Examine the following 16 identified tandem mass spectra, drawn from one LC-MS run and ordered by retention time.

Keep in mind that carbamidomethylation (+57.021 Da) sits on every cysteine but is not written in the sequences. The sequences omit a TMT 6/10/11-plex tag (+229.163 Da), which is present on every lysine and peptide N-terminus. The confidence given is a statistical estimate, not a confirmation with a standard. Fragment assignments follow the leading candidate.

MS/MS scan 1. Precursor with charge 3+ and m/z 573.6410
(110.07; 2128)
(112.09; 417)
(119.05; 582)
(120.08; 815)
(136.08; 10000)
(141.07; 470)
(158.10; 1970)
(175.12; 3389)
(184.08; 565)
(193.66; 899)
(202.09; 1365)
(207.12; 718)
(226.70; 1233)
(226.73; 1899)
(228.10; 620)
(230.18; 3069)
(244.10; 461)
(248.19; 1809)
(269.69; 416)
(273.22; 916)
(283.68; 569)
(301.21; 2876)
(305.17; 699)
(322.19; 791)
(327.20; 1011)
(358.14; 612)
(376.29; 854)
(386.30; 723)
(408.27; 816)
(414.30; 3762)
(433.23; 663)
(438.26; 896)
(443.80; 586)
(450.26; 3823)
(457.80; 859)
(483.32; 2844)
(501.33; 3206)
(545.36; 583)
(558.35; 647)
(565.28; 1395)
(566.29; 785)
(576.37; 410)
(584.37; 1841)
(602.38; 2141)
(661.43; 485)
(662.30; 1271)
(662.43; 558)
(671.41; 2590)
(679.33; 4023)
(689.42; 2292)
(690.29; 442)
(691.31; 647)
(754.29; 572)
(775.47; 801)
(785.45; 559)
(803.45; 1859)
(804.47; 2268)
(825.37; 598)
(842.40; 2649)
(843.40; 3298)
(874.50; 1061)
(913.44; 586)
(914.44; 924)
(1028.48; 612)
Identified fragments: 136.08 (imm. Y), 679.33 (y5), 450.26 (y3), 414.30 (b2), 175.12 (y1), 843.40 (y6 13C), 501.33 (b3), 230.18 (cleaved tag), 301.21 (b1), 483.32 (b3-H2O), 842.40 (y6), 671.41 (b5-H2O), 689.42 (b5), 602.38 (b4), 158.10 (y1-NH3), 584.37 (b4-H2O), 202.09 (internal SN), 662.30 (y5-NH3), 874.50 (b7), 914.44 (y7 13C), 273.22 (a1), 120.08 (imm. F), 322.19 (y2), 386.30 (a2), 305.17 (y2-NH3), 433.23 (y3-NH3), 358.14 (internal NDQ), 825.37 (y6-NH3), 913.44 (y7), 184.08 (internal SN-H2O), 785.45 (b6-H2O), 662.43 (a5 13C), 661.43 (a5), 244.10 (internal DQ), 112.09 (imm. R-NH3)
Peptide: AISTSNAYNDQFR as its M+3 isotope, 90%
Theoretical neutral mass: 1714.8478 Da | Order taken from the database: N9-D10

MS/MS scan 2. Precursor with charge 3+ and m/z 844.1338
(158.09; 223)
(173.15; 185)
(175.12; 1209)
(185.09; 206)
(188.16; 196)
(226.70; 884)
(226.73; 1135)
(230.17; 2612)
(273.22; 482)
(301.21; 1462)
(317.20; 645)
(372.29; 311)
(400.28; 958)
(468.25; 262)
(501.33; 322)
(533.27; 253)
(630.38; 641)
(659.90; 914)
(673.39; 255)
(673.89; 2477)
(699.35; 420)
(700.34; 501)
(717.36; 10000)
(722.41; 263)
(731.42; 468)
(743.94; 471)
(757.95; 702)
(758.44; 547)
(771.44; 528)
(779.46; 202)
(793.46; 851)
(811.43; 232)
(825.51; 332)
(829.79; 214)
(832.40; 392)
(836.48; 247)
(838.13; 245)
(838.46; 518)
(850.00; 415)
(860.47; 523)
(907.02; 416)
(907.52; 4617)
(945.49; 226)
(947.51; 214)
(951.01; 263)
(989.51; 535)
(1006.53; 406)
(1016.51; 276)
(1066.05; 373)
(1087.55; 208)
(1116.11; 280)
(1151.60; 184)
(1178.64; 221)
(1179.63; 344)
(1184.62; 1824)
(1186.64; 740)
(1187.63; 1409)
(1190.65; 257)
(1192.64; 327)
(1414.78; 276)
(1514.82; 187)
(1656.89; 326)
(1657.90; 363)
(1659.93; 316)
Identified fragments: 717.36 (y7), 907.52 (b13++), 230.17 (cleaved tag), 673.89 (b8++), 1184.62 (y12), 301.21 (b1), 175.12 (y1), 400.28 (b2), 793.46 (b11++), 757.95 (b10++), 317.20 (y3), 630.38 (b4), 758.44 (b10++ 13C), 989.51 (b7), 771.44 (y13++), 860.47 (b6), 838.46 (prec-NH3+++), 700.34 (y7-NH3), 273.22 (a1), 731.42 (b5), 699.35 (y7-H2O), 850.00 (b12++), 1006.53 (y17-H2O++), 832.40 (y8), 1066.05 (y18++), 501.33 (b3), 372.29 (a2), 1016.51 (y10), 951.01 (y16++), 722.41 (b9++), 468.25 (internal PAALD), 533.27 (y5), 838.13 (prec-H2O+++), 945.49 (y9), 158.09 (y1-NH3), 1178.64 (b19++), 947.51 (b14-NH3++), 1087.55 (y11), 185.09 (internal PS)
Peptide: AVTETEEKPAALDPSSEAAR, 99%
Theoretical neutral mass: 2529.3328 Da | Order taken from the database: P14-S15, S16-E17

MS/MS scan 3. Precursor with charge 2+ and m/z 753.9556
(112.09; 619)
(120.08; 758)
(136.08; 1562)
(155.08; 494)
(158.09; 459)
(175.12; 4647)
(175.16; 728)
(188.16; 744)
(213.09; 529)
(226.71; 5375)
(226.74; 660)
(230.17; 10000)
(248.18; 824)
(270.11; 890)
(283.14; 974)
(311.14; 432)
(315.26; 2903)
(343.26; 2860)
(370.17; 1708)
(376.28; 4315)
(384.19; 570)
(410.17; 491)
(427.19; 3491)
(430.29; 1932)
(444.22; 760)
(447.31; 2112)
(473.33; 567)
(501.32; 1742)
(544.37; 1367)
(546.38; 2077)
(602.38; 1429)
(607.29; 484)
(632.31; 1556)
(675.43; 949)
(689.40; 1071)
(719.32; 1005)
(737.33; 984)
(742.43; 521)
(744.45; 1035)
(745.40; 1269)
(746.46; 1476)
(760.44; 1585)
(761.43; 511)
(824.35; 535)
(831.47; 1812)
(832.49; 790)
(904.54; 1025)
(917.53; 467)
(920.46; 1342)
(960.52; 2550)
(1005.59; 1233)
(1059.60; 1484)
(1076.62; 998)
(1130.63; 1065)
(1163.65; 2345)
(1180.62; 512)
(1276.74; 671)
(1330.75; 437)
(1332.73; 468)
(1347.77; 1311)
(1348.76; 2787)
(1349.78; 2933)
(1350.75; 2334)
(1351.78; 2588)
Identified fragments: 230.17 (cleaved tag), 376.28 (y1), 315.26 (a1), 343.26 (b1), 960.52 (b8), 1163.65 (y10), 447.31 (y2), 546.38 (y3), 430.29 (b2), 831.47 (b7), 501.32 (b3), 760.44 (b6), 1059.60 (b9), 746.46 (y5), 602.38 (b4), 1005.59 (y8), 689.40 (b5), 1130.63 (b10), 744.45 (prec-H2O++), 904.54 (y7), 1076.62 (y9), 675.43 (y4), 832.49 (b7 13C), 473.33 (a3), 742.43 (b6-H2O), 761.43 (b6 13C)
Peptide: ISATSAAEVAK as its M+1 isotope, 90%
Theoretical neutral mass: 1504.8867 Da | Order taken from the database: none

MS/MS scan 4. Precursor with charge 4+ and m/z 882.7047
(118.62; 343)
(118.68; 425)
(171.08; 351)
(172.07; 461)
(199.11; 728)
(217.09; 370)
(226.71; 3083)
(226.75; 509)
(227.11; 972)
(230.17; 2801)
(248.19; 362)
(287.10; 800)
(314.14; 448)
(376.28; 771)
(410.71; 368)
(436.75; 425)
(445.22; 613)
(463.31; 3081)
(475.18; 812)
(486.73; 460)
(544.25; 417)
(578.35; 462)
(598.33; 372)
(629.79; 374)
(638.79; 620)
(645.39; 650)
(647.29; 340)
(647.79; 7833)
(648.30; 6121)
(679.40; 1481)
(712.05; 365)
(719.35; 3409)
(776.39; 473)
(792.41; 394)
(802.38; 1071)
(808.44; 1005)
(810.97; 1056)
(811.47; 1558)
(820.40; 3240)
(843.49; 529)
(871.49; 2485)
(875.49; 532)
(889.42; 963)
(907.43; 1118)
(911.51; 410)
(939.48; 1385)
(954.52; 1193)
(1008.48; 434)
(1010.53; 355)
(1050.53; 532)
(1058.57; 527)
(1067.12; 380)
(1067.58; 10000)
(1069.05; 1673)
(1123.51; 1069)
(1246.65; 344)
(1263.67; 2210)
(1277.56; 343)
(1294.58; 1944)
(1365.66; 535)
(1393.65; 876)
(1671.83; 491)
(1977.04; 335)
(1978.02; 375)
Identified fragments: 1067.58 (y15++), 648.30 (b4), 719.35 (b5), 820.40 (b6), 463.31 (y2), 230.17 (cleaved tag), 871.49 (internal PESAEK), 1263.67 (y9), 1294.58 (b11), 811.47 (y10++ 13C), 679.40 (y4), 939.48 (y6), 954.52 (y13++), 907.43 (b7), 802.38 (b6-H2O), 1123.51 (b9), 810.97 (y10++), 808.44 (y5), 227.11 (internal PE), 889.42 (b7-H2O), 1393.65 (b12), 287.10 (internal DNG), 376.28 (y1), 199.11 (internal PE-CO), 645.39 (internal SAEK), 1365.66 (a12), 875.49 (y11++), 1058.57 (y15-H2O++), 578.35 (y3), 172.07 (internal NG), 314.14 (internal PES), 1008.48 (b8), 792.41 (a6), 217.09 (internal TD), 712.05 (y15+++), 1010.53 (y14-NH3++), 1246.65 (y9-NH3), 1277.56 (b11-NH3)
Peptide: DTSDATSTDNGVPESAEKPVQMETDSK as its M+1 isotope, 99%
Theoretical neutral mass: 3525.7237 Da | Order taken from the database: D1-D4, N10-G11, P13-E14, S15-A16, P19-Q21

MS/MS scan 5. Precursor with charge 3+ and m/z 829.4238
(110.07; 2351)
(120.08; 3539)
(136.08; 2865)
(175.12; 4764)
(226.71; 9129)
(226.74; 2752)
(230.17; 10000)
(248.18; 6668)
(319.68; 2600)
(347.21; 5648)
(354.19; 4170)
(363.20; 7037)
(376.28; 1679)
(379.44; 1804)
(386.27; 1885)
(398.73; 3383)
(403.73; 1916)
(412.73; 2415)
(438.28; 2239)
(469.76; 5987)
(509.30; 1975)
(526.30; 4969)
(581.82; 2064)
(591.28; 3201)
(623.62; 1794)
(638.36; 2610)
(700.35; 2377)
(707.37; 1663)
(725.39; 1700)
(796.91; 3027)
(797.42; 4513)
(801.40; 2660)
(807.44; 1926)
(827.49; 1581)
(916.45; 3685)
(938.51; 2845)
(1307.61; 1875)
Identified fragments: 230.17 (cleaved tag), 363.20 (b5++), 469.76 (b7++), 347.21 (y3), 526.30 (b8++), 175.12 (y1), 354.19 (b5-H2O++), 916.45 (y8), 120.08 (imm. F), 591.28 (y5), 938.51 (b7), 801.40 (y7-H2O), 638.36 (b4), 319.68 (b4++), 412.73 (b6++), 110.07 (imm. H), 438.28 (b2), 581.82 (b9-NH3++), 509.30 (b3), 403.73 (b6-H2O++), 725.39 (b5), 707.37 (b5-H2O)
Peptide: AHAESVNLQFENPLDEN(+0.98)TAR as its M+1 isotope, 85%; alternatively none of these, 15%
Theoretical neutral mass: 2484.2084 Da | Order taken from the database: A1-H2, Q9-N12, P13-D15, E16-N17, T18-A19

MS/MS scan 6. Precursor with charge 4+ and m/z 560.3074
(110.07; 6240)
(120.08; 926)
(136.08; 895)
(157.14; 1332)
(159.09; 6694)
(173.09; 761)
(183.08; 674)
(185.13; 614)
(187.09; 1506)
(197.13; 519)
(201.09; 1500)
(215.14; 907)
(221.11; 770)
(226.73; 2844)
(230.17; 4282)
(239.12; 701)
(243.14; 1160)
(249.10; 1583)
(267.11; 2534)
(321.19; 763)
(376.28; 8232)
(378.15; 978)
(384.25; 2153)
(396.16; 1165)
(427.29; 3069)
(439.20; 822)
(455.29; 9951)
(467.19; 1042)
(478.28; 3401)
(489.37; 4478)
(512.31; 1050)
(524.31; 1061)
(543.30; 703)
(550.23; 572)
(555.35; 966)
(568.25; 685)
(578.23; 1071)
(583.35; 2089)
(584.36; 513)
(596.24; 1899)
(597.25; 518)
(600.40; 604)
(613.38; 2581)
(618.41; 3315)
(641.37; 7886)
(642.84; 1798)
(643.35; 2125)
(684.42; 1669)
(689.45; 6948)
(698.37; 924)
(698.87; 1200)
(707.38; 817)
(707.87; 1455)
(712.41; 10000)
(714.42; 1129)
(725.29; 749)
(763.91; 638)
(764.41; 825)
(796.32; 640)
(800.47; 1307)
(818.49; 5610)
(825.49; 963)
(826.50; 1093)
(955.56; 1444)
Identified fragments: 712.41 (b5), 455.29 (b3), 376.28 (y1), 641.37 (b4), 689.45 (y4), 159.09 (imm. W), 110.07 (imm. H), 818.49 (y5), 489.37 (y2), 230.17 (cleaved tag), 478.28 (y6++), 618.41 (y3), 427.29 (a3), 613.38 (a4), 267.11 (internal EH), 384.25 (b2), 643.35 (y9++ 13C), 642.84 (y9++), 684.42 (a5), 249.10 (internal EH-H2O), 201.09 (internal EA), 955.56 (y6), 157.14 (internal AL-CO), 698.87 (y10-H2O++ 13C), 396.16 (internal EEH), 243.14 (internal LE), 467.19 (internal AEEH), 378.15 (internal EEH-H2O), 825.49 (b6), 698.37 (y10-H2O++), 215.14 (internal LE-CO), 764.41 (y11++ 13C), 707.38 (y10++), 173.09 (internal EA-CO), 239.12 (internal EH-CO), 183.08 (internal EA-H2O), 763.91 (y11++), 185.13 (internal AL), 600.40 (y3-H2O)
Peptide: PGAWALEAEEHEAELK, 99%
Theoretical neutral mass: 2237.1734 Da | Order taken from the database: P1-G2, A8-E10

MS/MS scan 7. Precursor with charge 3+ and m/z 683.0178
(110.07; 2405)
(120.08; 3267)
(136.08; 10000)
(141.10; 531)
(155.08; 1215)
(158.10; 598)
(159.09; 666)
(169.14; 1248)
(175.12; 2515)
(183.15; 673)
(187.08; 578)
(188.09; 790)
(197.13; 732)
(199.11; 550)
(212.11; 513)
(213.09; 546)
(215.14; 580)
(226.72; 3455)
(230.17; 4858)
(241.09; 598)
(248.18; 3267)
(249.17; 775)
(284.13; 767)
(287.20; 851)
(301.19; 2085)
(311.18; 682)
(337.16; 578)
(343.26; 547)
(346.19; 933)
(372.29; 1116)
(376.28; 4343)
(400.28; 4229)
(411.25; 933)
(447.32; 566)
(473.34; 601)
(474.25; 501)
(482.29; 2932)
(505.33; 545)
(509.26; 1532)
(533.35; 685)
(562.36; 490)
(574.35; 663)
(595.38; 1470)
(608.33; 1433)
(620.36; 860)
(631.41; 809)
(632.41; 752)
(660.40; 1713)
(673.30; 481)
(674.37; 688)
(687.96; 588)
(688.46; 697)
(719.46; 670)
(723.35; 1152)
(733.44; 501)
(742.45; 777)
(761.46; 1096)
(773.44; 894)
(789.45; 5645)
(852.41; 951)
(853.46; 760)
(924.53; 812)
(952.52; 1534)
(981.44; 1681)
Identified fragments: 136.08 (imm. Y), 789.45 (b5), 230.17 (cleaved tag), 400.28 (b2), 175.12 (y1), 660.40 (b4), 981.44 (y8), 952.52 (b6), 509.26 (y4), 608.33 (y5), 723.35 (y6), 372.29 (a2), 761.46 (a5), 852.41 (y7), 346.19 (y3), 287.20 (b1), 924.53 (a6), 632.41 (a4), 158.10 (y1-NH3)
Peptide: GIPYEYIEEDVYGNR as its M+1 isotope, 99%
Theoretical neutral mass: 2044.9945 Da | Order taken from the database: P3-Y4, G13-N14

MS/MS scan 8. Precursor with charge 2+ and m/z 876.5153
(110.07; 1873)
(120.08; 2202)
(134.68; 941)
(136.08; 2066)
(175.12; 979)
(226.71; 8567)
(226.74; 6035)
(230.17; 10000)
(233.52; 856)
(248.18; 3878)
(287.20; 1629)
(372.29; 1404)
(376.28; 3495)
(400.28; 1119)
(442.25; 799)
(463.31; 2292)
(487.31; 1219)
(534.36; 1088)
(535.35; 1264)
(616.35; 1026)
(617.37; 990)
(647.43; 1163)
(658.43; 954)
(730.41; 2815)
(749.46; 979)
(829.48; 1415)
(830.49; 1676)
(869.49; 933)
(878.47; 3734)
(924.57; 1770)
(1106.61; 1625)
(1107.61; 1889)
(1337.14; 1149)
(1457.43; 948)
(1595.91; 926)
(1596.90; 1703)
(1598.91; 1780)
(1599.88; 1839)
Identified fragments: 230.17 (cleaved tag), 376.28 (y1), 730.41 (b5), 463.31 (y2), 120.08 (imm. F), 287.20 (b1), 829.48 (b6), 372.29 (a2), 487.31 (b3), 647.43 (y4), 400.28 (b2), 534.36 (y3), 616.35 (b4)
Peptide: GLSENVFEIASK, 99%
Theoretical neutral mass: 1750.9871 Da | Order taken from the database: F7-E8

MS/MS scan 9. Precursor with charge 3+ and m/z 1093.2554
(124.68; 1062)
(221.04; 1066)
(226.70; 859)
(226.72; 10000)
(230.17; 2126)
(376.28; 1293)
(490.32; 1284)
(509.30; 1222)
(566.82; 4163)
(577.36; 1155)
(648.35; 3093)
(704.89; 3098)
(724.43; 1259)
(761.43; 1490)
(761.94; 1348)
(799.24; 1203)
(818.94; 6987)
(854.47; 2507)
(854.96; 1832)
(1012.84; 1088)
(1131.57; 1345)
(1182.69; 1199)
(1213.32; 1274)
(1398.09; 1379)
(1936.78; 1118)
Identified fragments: 818.94 (b10++), 566.82 (b6++), 704.89 (b8++), 648.35 (b7++), 854.47 (b11++), 230.17 (cleaved tag), 854.96 (b11++ 13C), 761.43 (b9++), 376.28 (y1), 490.32 (y3), 724.43 (y5), 509.30 (b5++), 577.36 (y4)
Peptide: SNNKDDYLIDAPVSVGDGFSFSGGK as its M+1 isotope, 99%
Theoretical neutral mass: 3275.6919 Da | Order taken from the database: S1-D5, P12-S20

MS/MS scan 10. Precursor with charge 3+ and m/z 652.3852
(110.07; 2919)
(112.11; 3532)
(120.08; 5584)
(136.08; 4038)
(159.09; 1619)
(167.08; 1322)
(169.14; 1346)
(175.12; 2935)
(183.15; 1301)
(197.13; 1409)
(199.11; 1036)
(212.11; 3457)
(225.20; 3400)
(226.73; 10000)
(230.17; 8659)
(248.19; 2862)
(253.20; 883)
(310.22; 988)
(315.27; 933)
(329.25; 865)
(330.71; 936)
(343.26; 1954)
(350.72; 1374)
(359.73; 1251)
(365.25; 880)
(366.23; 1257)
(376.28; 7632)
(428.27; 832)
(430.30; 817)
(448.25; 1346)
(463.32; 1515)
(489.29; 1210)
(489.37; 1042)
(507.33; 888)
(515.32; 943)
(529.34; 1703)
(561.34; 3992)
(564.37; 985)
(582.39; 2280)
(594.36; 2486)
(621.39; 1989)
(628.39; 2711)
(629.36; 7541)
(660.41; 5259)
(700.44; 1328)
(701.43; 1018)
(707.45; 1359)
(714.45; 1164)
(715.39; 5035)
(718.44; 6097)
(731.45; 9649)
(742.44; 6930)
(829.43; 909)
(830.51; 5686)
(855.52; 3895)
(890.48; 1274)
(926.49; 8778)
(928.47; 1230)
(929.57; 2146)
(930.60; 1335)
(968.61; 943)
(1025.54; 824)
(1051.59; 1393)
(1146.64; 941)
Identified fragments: 731.45 (b5), 926.49 (y8), 230.17 (cleaved tag), 830.51 (b6), 660.41 (b4), 715.39 (y6), 561.34 (b3), 175.12 (y1), 929.57 (b7), 448.25 (b2), 489.29 (y4), 829.43 (y7), 1025.54 (y9)
Peptide: SMLVAVVVPNPETVNR as its M+1 isotope, 99%
Theoretical neutral mass: 1953.0920 Da | Order taken from the database: S1-M2, P11-E12, T13-N15

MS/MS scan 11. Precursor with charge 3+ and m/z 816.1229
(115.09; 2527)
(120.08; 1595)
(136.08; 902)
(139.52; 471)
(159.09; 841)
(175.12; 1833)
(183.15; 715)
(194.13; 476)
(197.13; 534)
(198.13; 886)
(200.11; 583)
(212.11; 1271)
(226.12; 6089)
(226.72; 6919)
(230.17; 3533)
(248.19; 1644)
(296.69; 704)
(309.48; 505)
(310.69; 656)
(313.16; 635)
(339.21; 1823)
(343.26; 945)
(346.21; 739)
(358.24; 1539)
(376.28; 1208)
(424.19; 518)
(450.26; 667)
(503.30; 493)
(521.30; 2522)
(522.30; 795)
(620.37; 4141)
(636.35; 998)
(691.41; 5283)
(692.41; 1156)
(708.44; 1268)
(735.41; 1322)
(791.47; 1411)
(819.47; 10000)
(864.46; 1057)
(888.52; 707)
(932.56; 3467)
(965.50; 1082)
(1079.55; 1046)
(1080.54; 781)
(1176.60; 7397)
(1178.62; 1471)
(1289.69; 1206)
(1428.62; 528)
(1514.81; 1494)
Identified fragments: 819.47 (b5), 1176.60 (y9), 226.12 (internal PQ), 691.41 (b4), 620.37 (b3), 230.17 (cleaved tag), 932.56 (b6), 521.30 (b2), 175.12 (y1), 339.21 (internal QIP), 120.08 (imm. F), 358.24 (b1), 1514.81 (y12), 791.47 (a5), 735.41 (y5), 212.11 (internal PN), 1289.69 (y10), 692.41 (b4 13C), 965.50 (y7), 864.46 (y6), 1079.55 (y8), 636.35 (y4), 136.08 (imm. Y), 198.13 (internal PQ-CO), 159.09 (imm. W), 522.30 (b2 13C), 1080.54 (y8 13C), 450.26 (y3), 313.16 (internal PNT), 200.11 (internal AQ), 503.30 (b2-H2O)
Peptide: QYVAQIPQLPNTEVWFQR, 99%
Theoretical neutral mass: 2445.3008 Da | Order taken from the database: P7-Q8, F16-Q17

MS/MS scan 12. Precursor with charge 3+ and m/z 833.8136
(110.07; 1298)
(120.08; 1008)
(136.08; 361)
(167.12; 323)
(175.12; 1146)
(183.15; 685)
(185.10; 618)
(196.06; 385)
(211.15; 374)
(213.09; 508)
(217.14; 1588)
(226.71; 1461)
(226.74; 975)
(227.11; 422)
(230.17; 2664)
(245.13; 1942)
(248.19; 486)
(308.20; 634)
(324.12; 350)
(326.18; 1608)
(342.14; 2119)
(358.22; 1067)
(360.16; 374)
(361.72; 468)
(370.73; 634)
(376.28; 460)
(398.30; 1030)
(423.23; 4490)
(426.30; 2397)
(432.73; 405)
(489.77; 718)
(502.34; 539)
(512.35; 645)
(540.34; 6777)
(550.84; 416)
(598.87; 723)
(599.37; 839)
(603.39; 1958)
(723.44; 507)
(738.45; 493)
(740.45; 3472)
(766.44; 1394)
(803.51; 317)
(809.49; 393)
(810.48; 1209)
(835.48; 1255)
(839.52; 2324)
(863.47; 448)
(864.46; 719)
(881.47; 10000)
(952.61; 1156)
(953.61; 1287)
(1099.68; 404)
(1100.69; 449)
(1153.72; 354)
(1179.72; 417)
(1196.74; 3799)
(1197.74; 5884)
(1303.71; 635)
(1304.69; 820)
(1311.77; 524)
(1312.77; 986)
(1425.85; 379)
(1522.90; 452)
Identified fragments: 881.47 (b6), 540.34 (b3), 423.23 (internal DPPL), 1196.74 (y10), 740.45 (y6), 230.17 (cleaved tag), 426.30 (b2), 839.52 (y7), 342.14 (internal PED), 603.39 (y5), 245.13 (internal PF), 326.18 (internal PLD), 217.14 (internal PF-CO), 766.44 (b5), 110.07 (imm. H), 953.61 (y8 13C), 952.61 (y8), 175.12 (y1), 358.22 (internal PFL), 398.30 (a2), 120.08 (imm. F), 599.37 (y10++ 13C), 1304.69 (b10 13C), 598.87 (y10++), 183.15 (internal PL-CO), 512.35 (a3), 1303.71 (b10), 308.20 (internal PPL), 370.73 (y6++), 185.10 (internal DP-CO), 502.34 (y4), 1311.77 (y11), 213.09 (internal DP), 738.45 (a5), 361.72 (y6-H2O++), 1100.69 (y9 13C), 227.11 (internal PE), 1099.68 (y9), 360.16 (internal DPF), 211.15 (internal PL), 324.12 (internal PED-H2O)
Peptide: PVNPEDPPLDPFLVHTLTIR, 99%
Theoretical neutral mass: 2498.3736 Da | Order taken from the database: P1-V2, P4-E5, P7-L9, L17-I19

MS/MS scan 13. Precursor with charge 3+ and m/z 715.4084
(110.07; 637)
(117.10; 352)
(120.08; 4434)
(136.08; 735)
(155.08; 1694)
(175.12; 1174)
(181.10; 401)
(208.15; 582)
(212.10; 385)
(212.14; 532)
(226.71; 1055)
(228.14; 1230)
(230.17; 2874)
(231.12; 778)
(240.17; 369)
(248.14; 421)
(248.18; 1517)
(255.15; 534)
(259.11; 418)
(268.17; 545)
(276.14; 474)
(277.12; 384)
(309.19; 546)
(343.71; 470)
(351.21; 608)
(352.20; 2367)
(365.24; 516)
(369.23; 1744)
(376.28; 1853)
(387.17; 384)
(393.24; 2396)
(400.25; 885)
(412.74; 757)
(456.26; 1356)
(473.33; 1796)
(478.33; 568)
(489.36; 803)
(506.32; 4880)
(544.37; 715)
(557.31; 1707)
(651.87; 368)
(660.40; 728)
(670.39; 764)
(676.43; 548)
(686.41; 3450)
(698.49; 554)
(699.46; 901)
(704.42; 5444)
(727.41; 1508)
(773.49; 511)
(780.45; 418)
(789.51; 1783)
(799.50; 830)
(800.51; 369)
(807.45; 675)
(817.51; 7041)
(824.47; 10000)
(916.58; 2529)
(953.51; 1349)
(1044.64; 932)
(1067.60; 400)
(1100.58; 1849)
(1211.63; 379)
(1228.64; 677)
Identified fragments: 824.47 (y8), 817.51 (b5), 704.42 (b4), 506.32 (b2), 120.08 (imm. F), 686.41 (b4-H2O), 230.17 (cleaved tag), 916.58 (b6), 393.24 (b1), 352.20 (y3-NH3), 1100.58 (y10), 789.51 (a5), 369.23 (y3), 557.31 (y5), 155.08 (internal PG), 727.41 (y7), 456.26 (y4), 953.51 (y9), 228.14 (internal VQ), 175.12 (y1), 1044.64 (b7), 799.50 (b5-H2O), 670.39 (y6), 412.74 (y8++), 136.08 (imm. Y), 1228.64 (y11), 807.45 (y8-NH3), 478.33 (a2), 676.43 (a4), 268.17 (internal PGL), 255.15 (y2-NH3), 365.24 (a1), 276.14 (internal QF), 248.14 (internal QF-CO), 259.11 (internal FE-H2O), 277.12 (internal FE), 800.51 (b5-H2O 13C)
Peptide: YLPTLVQFEPGLTSPPR, 99%
Theoretical neutral mass: 2143.1880 Da | Order taken from the database: P3-T4

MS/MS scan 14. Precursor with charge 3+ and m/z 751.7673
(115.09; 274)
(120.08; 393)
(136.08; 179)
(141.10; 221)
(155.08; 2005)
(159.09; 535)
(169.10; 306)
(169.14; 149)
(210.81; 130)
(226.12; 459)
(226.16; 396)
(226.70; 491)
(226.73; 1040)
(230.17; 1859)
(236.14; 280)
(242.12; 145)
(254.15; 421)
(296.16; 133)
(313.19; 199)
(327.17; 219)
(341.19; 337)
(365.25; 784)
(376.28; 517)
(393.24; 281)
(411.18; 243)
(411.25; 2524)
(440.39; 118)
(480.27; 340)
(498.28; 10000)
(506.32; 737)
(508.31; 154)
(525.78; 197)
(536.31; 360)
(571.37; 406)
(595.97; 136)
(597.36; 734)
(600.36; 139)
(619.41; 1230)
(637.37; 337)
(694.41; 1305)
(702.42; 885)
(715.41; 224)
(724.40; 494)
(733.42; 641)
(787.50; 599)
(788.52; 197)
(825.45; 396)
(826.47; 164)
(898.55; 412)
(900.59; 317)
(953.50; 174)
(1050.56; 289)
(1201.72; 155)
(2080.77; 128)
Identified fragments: 230.17 (cleaved tag), 619.41 (b3), 365.25 (a1), 506.32 (b2), 787.50 (b5), 159.09 (imm. W), 376.28 (y1), 724.40 (y4), 825.45 (y5), 536.31 (y2), 637.37 (y3), 900.59 (b6), 1050.56 (y7), 393.24 (b1), 327.17 (internal PQT), 525.78 (y7++), 136.08 (imm. Y), 953.50 (y6), 826.47 (y5 13C), 1201.72 (b8)
Peptide: YLLPALWDPQTSTCK as its M+2 isotope, 90%
Theoretical neutral mass: 2250.2124 Da | Order taken from the database: P4-A5, W7-D8

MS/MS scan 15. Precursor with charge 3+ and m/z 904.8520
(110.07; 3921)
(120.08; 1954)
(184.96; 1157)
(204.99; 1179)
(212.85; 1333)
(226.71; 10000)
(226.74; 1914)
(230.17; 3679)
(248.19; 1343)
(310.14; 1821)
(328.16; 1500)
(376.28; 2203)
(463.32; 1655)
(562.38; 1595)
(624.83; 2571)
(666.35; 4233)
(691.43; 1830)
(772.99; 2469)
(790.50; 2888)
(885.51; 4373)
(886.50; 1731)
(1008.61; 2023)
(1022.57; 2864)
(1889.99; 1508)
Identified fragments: 885.51 (b6), 666.35 (b10-H2O++), 110.07 (imm. H), 230.17 (cleaved tag), 790.50 (y5), 1022.57 (b7), 624.83 (b9++), 376.28 (y1), 1008.61 (y7), 120.08 (imm. F), 691.43 (y4), 310.14 (internal PET-H2O), 886.50 (b6 13C), 463.32 (y2), 562.38 (y3), 328.16 (internal PET)
Peptide: INEEVAHPETLLQFAVEVSK as its M+1 isotope, 85%; alternatively none of these, 15%
Theoretical neutral mass: 2710.4947 Da | Order taken from the database: I1-A6, P8-E9, T10-Q13, F14-A15

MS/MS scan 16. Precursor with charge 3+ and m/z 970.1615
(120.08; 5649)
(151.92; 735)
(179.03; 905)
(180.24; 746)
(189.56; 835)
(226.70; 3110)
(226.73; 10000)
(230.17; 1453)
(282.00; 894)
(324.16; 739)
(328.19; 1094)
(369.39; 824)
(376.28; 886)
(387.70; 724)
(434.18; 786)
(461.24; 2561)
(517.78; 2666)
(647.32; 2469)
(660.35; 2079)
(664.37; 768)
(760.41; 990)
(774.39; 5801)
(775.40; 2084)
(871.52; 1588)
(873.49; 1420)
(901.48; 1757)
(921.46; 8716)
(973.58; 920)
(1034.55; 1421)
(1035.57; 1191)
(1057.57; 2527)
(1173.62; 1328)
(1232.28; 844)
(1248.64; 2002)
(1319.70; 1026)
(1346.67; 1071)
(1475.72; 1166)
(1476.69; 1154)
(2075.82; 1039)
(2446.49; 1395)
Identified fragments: 921.46 (b6), 774.39 (b5), 120.08 (imm. F), 1057.57 (y10), 647.32 (y6), 775.40 (b5 13C), 660.35 (b4), 1248.64 (b9), 230.17 (cleaved tag), 1034.55 (b7), 873.49 (y8), 1035.57 (b7 13C), 1475.72 (y14), 328.19 (internal LVD), 1346.67 (y13), 1319.70 (b10), 760.41 (y7), 324.16 (y6++)
Peptide: AETENFLVDAIESSDSPLLGNETAR as its M+1 isotope, 99%
Theoretical neutral mass: 2906.4348 Da | Order taken from the database: A1-E4, V8-D9, S13-D15, S16-P17, G20-R25

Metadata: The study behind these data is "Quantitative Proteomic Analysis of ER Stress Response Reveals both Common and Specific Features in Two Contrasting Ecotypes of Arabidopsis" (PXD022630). The sample was prepared from Arabidopsis thaliana. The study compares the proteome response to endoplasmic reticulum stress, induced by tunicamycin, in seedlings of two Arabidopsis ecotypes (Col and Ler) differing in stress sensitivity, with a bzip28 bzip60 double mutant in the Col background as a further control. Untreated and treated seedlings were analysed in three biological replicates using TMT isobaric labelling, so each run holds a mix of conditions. Conditions of this sample: material: whole seedlings. The protease here was trypsin. For these measurements the instrument was Q Exactive and fragmentation was done by HCD.